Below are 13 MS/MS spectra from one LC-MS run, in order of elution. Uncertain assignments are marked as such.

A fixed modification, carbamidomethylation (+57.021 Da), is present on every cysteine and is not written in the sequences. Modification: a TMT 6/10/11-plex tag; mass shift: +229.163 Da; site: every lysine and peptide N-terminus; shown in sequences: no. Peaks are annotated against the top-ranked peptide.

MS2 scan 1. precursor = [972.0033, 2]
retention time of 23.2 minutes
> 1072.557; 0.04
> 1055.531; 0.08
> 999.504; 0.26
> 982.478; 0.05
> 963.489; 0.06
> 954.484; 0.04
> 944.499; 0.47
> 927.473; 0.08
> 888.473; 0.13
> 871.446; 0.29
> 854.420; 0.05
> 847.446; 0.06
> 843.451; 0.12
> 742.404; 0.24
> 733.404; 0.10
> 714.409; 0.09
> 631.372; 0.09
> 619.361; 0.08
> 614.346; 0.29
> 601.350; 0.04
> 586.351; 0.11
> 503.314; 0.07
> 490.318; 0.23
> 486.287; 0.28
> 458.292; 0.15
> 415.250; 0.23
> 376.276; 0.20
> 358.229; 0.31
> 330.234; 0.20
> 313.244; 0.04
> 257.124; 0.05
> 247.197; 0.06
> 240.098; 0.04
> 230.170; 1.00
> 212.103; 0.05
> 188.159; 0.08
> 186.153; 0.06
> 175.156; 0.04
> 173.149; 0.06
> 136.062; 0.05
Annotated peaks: y(1) 376.276, y(2) 490.318, y(3) 619.361, y(4) 733.404, y(5) 847.446, y(6) 944.499, y(7) 1072.557, b(1) 358.229, b(2) 415.250, b(3) 486.287, b(4) 614.346, b(5) 742.404, b(6) 871.446, b(7) 999.504, y(3)-H2O 601.350, y(6)-NH3 927.473, y(7)-NH3 1055.531, b(6)-NH3 854.420, b(7)-NH3 982.478, a(1) 330.234, a(3) 458.292, a(4) 586.351, a(5) 714.409, a(6) 843.451, precursor-NH3(2+) 963.489, internal-PN 212.103, internal-QQ 257.124, whole tag 230.170
Suggested sequence: QGAQQEQPNNENK
Match confidence: 0.99

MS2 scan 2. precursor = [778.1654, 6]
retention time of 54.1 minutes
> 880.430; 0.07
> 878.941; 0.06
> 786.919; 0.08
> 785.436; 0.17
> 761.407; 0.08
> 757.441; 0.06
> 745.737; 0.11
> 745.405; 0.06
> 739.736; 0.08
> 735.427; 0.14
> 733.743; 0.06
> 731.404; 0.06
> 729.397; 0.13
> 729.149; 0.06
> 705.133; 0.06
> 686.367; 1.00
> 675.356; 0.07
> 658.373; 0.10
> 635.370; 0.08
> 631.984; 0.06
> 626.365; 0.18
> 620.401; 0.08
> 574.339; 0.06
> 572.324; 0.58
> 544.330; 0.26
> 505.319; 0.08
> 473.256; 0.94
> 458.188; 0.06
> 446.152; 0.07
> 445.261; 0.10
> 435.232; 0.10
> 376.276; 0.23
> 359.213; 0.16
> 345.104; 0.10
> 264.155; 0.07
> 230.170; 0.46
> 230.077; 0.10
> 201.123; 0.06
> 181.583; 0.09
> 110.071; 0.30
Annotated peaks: no assignments
Suggested sequence: no peptide assigned

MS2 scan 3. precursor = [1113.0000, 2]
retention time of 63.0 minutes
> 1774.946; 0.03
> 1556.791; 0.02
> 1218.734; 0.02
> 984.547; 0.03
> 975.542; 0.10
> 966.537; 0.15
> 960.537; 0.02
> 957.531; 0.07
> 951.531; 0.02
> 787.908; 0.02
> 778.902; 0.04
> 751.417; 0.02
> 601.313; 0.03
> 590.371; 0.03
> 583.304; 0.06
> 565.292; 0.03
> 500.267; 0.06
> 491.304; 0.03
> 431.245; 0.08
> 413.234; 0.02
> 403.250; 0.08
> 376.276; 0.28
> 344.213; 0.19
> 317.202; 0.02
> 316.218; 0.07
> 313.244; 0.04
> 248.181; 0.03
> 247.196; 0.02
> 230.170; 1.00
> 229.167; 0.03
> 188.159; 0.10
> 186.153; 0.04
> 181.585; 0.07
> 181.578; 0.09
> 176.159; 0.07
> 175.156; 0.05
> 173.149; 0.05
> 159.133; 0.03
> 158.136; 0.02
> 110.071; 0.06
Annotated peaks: y(1) 376.276, y(2) 491.304, y(3) 590.371, b(1) 344.213, b(2) 431.245, b(2)-H2O 413.234, b(3)-H3PO4 500.267, b(4)-H3PO4 601.313, a(1) 316.218, a(2) 403.250, whole tag 230.170
Suggested sequence: NSS(+79.97)TMS(+79.97)S(+79.97)GGKVDK
Match confidence: 0.65
Not ruled out: NSST(+79.97)MS(+79.97)S(+79.97)GGKVDK 0.25
The site of the modification is ambiguous.

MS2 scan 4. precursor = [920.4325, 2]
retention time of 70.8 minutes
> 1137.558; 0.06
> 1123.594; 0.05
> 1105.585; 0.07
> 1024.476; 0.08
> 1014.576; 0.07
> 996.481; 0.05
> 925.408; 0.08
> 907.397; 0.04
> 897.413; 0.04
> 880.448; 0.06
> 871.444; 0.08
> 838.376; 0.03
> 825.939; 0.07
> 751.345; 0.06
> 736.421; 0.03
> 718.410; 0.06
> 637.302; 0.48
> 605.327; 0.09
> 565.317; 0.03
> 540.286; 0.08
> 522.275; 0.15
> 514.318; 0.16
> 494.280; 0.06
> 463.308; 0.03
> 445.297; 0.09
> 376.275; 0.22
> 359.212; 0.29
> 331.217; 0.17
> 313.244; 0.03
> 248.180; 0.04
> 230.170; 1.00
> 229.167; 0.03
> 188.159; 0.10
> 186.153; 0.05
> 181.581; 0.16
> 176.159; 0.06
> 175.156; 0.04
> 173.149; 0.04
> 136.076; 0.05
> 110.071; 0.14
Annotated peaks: y(1) 376.275, b(1) 359.212, b(2) 522.275, y(2)-H3PO4 445.297, y(3)-H3PO4 605.327, y(4)-H3PO4 718.410, y(8)-H3PO4 1105.585, b(6)-NH3 907.397, a(1) 331.217, a(2) 494.280, Y immonium 136.076, whole tag 230.170
Suggested sequence: EYNNSSVLCS(+79.97)K with an M+1 precursor
Match confidence: 0.30
Not ruled out: EY(+79.97)N(+0.98)NSSVLCSK 0.10; EYNNSS(+79.97)VLCSK with an M+1 precursor 0.10; EYNNS(+79.97)SVLCSK with an M+1 precursor 0.10

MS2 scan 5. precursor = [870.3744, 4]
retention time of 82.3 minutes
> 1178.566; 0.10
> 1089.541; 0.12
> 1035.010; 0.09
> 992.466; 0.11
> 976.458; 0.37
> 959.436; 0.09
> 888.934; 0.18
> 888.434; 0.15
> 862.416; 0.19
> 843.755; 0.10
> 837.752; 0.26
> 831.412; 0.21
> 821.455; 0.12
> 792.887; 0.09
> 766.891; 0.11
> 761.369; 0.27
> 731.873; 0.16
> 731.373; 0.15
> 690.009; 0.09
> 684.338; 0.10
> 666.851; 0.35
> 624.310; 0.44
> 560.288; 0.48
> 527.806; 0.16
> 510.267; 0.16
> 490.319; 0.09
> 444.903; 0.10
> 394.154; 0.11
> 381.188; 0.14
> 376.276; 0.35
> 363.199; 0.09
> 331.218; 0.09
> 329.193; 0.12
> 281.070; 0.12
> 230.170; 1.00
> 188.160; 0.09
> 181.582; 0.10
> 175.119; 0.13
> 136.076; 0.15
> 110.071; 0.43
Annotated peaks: y(1) 175.119, y(3) 363.199, y(4) 510.267, y(5) 624.310, y(6) 761.369, y(6)(2+) 381.188, y(7) 862.416, y(8) 976.458, y(9) 1089.541, b(1) 331.218, b(3) 560.288, b(5)(2+) 527.806, b(7)(2+) 666.851, b(7)(3+) 444.903, b(8)(2+) 731.373, b(9)(2+) 766.891, b(10)(2+) 831.412, b(11)(2+) 888.434, y(8)-NH3 959.436, H immonium 110.071, Y immonium 136.076, whole tag 230.170, b(8)(2+) M+1 731.873, b(11)(2+) M+1 888.934
Suggested sequence: TNDHKYDEAENS(+79.97)S(+79.97)S(+79.97)LLNTHNFTSR
Match confidence: 0.98

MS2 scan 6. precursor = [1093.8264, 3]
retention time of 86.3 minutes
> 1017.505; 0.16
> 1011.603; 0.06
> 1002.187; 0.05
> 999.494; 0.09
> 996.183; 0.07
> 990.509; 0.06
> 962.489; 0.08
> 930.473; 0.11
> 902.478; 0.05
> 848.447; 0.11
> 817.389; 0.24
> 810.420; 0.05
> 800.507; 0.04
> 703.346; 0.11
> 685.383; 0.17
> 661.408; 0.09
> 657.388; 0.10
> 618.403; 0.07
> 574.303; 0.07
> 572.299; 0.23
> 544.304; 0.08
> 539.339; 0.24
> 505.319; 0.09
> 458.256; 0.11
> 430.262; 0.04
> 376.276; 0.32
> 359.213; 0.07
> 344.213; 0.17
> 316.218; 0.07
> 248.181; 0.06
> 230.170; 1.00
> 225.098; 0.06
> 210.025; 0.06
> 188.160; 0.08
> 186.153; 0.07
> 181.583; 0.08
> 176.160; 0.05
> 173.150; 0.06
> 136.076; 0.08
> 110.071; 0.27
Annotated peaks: y(1) 376.276, y(2) 539.339, b(1) 344.213, b(2) 458.256, b(3) 572.299, b(4) 685.383, b(5) 848.447, b(6) 962.489, y(5)-H3PO4 810.420, a(1) 316.218, a(2) 430.262, a(3) 544.304, a(4) 657.388, H immonium 110.071, Y immonium 136.076, whole tag 230.170
Suggested sequence: NNNLYNQNS(+79.97)IIS(+79.97)SHNIRSS(+79.97)DYK
Match confidence: 0.15
Not ruled out: NNNLYNQNS(+79.97)IIS(+79.97)SHNIRS(+79.97)SDYK 0.15; NNNLYNQNS(+79.97)IISS(+79.97)HNIRSS(+79.97)DYK 0.15; NNNLYNQNS(+79.97)IISS(+79.97)HNIRS(+79.97)SDYK 0.10
The site of the modification is ambiguous.

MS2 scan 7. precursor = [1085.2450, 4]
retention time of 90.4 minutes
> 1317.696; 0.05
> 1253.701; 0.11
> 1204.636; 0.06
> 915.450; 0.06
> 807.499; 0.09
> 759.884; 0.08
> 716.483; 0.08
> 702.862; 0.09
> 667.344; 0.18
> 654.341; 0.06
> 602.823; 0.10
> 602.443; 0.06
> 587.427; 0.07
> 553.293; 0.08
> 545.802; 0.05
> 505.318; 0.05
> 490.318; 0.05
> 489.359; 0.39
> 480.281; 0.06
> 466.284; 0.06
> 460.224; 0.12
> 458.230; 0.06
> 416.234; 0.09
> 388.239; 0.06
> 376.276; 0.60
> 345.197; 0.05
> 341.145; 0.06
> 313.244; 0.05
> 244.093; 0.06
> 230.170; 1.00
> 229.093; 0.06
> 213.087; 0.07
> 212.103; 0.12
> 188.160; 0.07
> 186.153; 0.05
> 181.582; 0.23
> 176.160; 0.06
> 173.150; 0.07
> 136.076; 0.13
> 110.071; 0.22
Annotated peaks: y(1) 376.276, y(2) 489.359, y(3) 602.443, y(9) 1317.696, b(1) 587.427, b(4)(2+) 480.281, b(5)(2+) 545.802, b(6) 1204.636, b(6)(2+) 602.823, b(7)(2+) 667.344, b(8)(2+) 702.862, b(9)(2+) 759.884, y(9)-CH4SO 1253.701, internal-PNE 341.145, Y immonium 136.076, whole tag 230.170
Suggested sequence: KENEMNEANNNEDNYS(+79.97)DENNIPNENM(+15.99)NIIK with an M+1 precursor
Match confidence: 0.40
Not ruled out: KENEMNEANNNEDNY(+79.97)SDENNIPNENM(+15.99)NIIK with an M+1 precursor 0.40
The site of the modification is ambiguous.

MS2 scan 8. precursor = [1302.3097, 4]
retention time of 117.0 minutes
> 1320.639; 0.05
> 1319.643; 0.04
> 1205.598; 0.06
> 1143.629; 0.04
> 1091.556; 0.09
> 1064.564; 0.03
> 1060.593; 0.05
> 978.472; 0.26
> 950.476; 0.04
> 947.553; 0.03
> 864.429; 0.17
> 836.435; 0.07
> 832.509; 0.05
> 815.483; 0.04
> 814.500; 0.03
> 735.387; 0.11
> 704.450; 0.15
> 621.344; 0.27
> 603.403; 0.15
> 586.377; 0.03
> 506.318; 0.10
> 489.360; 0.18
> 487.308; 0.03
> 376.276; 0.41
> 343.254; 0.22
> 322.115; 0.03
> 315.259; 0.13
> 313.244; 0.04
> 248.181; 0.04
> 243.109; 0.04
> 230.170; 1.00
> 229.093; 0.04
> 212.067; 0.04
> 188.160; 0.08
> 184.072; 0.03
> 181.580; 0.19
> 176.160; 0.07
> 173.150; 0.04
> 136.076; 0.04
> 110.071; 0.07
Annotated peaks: y(1) 376.276, y(2) 489.360, y(3) 603.403, y(4) 704.450, y(5) 832.509, y(7) 1060.593, b(1) 343.254, b(2) 506.318, b(3) 621.344, b(4) 735.387, b(5) 864.429, b(6) 978.472, b(7) 1091.556, b(8) 1205.598, b(9) 1319.643, y(3)-NH3 586.377, y(5)-H2O 814.500, y(5)-NH3 815.483, y(8)-H3PO4 1143.629, a(1) 315.259, a(5) 836.435, a(6) 950.476, internal-NN 229.093, internal-NQ 243.109, internal-EK 487.308, H immonium 110.071, Y immonium 136.076, whole tag 230.170, b(9) M+1 1320.639
Suggested sequence: LYDNENINNQIDNS(+79.97)HDEKS(+79.97)FEGNNFS(+79.97)NNT(+79.97)NNQTNLK
Match confidence: 0.70

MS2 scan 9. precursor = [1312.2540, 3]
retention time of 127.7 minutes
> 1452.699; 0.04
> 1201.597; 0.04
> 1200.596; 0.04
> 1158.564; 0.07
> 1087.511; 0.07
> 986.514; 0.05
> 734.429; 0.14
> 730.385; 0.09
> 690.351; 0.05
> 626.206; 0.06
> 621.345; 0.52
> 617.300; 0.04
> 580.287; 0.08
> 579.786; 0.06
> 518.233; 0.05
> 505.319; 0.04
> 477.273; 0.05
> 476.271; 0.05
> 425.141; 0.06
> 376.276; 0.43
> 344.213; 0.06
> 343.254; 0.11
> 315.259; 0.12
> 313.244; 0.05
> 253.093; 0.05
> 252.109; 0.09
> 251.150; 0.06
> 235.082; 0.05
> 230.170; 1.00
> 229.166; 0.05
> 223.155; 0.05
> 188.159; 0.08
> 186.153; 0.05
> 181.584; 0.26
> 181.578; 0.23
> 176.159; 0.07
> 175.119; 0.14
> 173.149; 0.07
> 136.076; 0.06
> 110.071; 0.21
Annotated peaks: y(1) 175.119, y(4) 518.233, y(5) 617.300, y(6) 730.385, y(9) 1087.511, y(10) 1200.596, b(1) 343.254, b(3) 621.345, b(4) 734.429, b(6) 986.514, b(8) 1158.564, b(8)(2+) 579.786, a(1) 315.259, internal-HDGD 425.141, H immonium 110.071, Y immonium 136.076, whole tag 230.170, b(8)(2+) M+1 580.287, y(10) M+1 1201.597
Suggested sequence: IYDIHDGDIM(+15.99)DPNS(+79.97)DDDIINHIQNDIVNNDR with an M+1 precursor
Match confidence: 0.85

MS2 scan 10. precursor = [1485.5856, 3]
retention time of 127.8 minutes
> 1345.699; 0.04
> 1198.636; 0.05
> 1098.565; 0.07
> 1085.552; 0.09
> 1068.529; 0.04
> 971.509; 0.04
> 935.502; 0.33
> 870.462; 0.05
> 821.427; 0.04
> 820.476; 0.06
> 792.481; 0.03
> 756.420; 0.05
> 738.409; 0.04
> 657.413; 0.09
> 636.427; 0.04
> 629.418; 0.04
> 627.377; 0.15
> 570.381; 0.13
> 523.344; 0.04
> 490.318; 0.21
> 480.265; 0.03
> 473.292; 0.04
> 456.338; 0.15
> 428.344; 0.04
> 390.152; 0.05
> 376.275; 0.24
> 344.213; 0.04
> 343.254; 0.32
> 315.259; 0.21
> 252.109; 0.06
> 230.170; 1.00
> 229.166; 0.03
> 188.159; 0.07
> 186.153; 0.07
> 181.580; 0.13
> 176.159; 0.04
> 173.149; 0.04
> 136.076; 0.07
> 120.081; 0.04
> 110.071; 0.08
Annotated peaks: y(1) 376.275, y(2) 490.318, y(3) 627.377, y(4) 756.420, y(5) 870.462, y(6) 971.509, y(7) 1085.552, y(8) 1198.636, y(9) 1345.699, b(1) 343.254, b(2) 456.338, b(3) 570.381, b(4) 657.413, b(5) 820.476, b(6) 935.502, b(7) 1098.565, y(2)-NH3 473.292, y(4)-H2O 738.409, y(7)-NH3 1068.529, a(1) 315.259, a(2) 428.344, a(4) 629.418, a(5) 792.481, internal-HN 252.109, H immonium 110.071, F immonium 120.081, Y immonium 136.076, whole tag 230.170
Suggested sequence: IINSYDYS(+79.97)S(+79.97)HNS(+79.97)S(+79.97)DNEDNNNNYFINTNEHNK
Match confidence: 0.35
Not ruled out: IINSYDYS(+79.97)S(+79.97)HNSS(+79.97)DNEDNNNNY(+79.97)FINTNEHNK 0.10; IINSYDYS(+79.97)S(+79.97)HNS(+79.97)SDNEDNNNNY(+79.97)FINTNEHNK 0.10; IINSYDYSS(+79.97)HNS(+79.97)S(+79.97)DNEDNNNNY(+79.97)FINTNEHNK 0.10
The site of the modification is ambiguous.

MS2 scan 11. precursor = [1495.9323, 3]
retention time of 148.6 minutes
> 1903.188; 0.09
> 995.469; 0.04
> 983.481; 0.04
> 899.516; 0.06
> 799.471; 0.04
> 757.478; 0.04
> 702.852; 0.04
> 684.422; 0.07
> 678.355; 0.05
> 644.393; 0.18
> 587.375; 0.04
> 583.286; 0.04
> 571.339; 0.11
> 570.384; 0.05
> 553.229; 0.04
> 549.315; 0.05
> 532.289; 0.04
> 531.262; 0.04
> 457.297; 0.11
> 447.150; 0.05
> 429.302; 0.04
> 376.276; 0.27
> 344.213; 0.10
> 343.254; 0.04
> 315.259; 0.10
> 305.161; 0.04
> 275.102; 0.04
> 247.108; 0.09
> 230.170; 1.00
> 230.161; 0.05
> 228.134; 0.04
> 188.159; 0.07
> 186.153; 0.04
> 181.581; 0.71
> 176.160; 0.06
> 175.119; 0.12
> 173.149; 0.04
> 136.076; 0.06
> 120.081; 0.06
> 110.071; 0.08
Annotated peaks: no assignments
Suggested sequence: no confident match

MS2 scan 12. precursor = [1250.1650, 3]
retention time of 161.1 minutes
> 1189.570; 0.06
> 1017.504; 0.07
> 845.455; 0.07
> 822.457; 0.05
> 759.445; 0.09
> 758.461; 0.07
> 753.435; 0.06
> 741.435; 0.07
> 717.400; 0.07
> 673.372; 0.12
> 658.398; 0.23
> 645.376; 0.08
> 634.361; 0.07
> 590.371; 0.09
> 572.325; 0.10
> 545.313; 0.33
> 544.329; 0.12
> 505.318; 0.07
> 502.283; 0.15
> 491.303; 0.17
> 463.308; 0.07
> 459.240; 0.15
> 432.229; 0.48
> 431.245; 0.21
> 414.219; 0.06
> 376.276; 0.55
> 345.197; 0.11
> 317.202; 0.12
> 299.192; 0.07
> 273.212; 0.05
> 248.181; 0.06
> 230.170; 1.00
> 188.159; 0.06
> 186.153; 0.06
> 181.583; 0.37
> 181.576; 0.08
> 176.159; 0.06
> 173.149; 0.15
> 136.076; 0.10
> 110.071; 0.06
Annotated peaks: y(1) 376.276, y(2) 491.303, y(3) 590.371, y(4) 753.435, b(1) 317.202, b(2) 432.229, b(3) 545.313, b(4) 658.398, b(5) 759.445, y(5)-H3PO4 822.457, b(2)-H2O 414.219, b(5)-H2O 741.435, Y immonium 136.076, whole tag 230.170
Suggested sequence: SDIITT(+79.97)CLDNDYSNM(+15.99)NYSS(+79.97)DNS(+79.97)YVDK
Match confidence: 0.15
Not ruled out: SDIITT(+79.97)CLDNDYSNM(+15.99)NYS(+79.97)SDNS(+79.97)YVDK 0.15; SDIITT(+79.97)CLDNDYS(+79.97)NM(+15.99)NYSSDNS(+79.97)YVDK 0.10; SDIITT(+79.97)CLDNDYSNM(+15.99)NY(+79.97)SSDNS(+79.97)YVDK 0.10
The site of the modification is ambiguous.

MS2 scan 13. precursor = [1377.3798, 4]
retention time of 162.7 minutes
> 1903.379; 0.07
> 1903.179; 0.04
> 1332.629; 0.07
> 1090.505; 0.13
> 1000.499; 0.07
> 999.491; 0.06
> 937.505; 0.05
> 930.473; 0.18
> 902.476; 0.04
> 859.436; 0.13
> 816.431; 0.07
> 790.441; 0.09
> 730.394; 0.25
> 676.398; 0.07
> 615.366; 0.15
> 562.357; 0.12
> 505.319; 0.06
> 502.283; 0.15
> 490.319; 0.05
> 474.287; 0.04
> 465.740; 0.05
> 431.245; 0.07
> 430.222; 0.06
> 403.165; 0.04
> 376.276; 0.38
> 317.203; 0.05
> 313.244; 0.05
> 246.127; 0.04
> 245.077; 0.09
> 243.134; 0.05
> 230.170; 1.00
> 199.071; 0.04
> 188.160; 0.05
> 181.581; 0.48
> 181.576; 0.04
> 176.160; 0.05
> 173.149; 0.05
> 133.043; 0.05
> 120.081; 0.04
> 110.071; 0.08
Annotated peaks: y(1) 376.276, y(2) 562.357, y(3) 676.398, y(4) 790.441, y(5) 937.505, b(1) 317.203, b(2) 431.245, b(3) 502.283, b(4) 615.366, b(5) 730.394, b(6) 859.436, b(7) 930.473, b(8) 1090.505, b(10) 1332.629, a(3) 474.287, a(7) 902.476, internal-LE 243.134, internal-DE 245.077, internal-CLE 403.165, H immonium 110.071, F immonium 120.081, C(cam) immonium 133.043, whole tag 230.170
Suggested sequence: SNALDEACLELS(+79.97)EEVENDVSHEKIDEDEEEDVETQFNNWK with an M+1 precursor
Match confidence: 0.35
Not ruled out: SNALDEACLELSEEVENDVS(+79.97)HEKIDEDEEEDVETQFNNWK with an M+1 precursor 0.30; SNALDEACLELSEEVENDVSHEKIDEDEEEDVET(+79.97)QFNNWK with an M+1 precursor 0.20
The site of the modification is ambiguous.

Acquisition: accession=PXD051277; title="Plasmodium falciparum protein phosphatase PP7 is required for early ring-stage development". Sample source (organism): Plasmodium falciparum 3D7. The study examines the role of the calcium-dependent phosphatase PP7 in asexual blood-stage Plasmodium falciparum using a rapamycin-inducible DiCre gene disruption line. Schizonts from vehicle (DMSO) and rapamycin-treated PP7-HA:loxP parasites (five replicates each) were pooled into one TMT10plex set for phosphoproteomics, so each run mixes both conditions. Saponin-lysed schizont pellets, urea lysis, LysC/trypsin digestion, TMT10plex labelling and pooling, SMOAC (TiO2 then Fe-NTA) phosphopeptide enrichment, basic reversed-phase fractionation; Orbitrap Eclipse with HCD MS2 or SPS-MS3 acquisition. Sample details: strain: 3D7 DiCre PP7-HA:loxP; material: schizonts (saponin-lysed parasite pellet); medium: RPMI 1640 with Albumax II in human erythrocytes; extract: SMOAC phosphopeptide enrichment, basic reversed-phase fractionation; tmt channels: vehicle (DMSO) vs rapamycin-induced PP7 disruption, 5 each; fraction: fraction 4. Proteins were cut into peptides with trypsin. The mass spectrometer used was Orbitrap Eclipse, with HCD as the fragmentation method.